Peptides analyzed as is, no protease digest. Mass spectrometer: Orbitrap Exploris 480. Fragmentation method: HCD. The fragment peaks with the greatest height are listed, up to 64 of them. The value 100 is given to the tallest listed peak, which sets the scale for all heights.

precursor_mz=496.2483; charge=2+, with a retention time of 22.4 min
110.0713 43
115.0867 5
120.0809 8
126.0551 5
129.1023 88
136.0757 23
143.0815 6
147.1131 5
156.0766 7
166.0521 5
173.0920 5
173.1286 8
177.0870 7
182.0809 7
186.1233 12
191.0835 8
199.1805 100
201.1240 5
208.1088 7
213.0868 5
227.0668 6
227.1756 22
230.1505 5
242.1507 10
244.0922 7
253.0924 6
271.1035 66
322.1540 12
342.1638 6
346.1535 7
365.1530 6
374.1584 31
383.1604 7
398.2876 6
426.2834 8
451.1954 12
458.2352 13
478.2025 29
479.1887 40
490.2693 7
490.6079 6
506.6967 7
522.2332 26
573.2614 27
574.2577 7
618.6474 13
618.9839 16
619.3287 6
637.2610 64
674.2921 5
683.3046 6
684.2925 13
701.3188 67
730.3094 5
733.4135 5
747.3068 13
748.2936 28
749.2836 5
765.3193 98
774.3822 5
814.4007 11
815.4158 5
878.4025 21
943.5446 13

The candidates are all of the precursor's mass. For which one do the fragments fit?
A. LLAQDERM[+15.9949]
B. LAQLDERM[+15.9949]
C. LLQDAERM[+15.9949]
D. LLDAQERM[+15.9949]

Answer: C
The matched b and y ions number 7 for A, 4 for B, 9 for C and 7 for D.

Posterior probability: 99%
Peaks accounted for: 199.1805 a2; 765.3193 y6; 701.3188 y6-CH4SO; 637.2610 y5; 374.1584 y6-H2O^2+; 748.2936 y6-NH3; 573.2614 y5-CH4SO; 522.2332 y4; 227.1756 b2; 878.4025 y7; 458.2352 y4-CH4SO; 747.3068 y6-H2O; 451.1954 y3; 322.1540 y2; 814.4007 y7-CH4SO; 383.1604 y6^2+; 166.0521 y1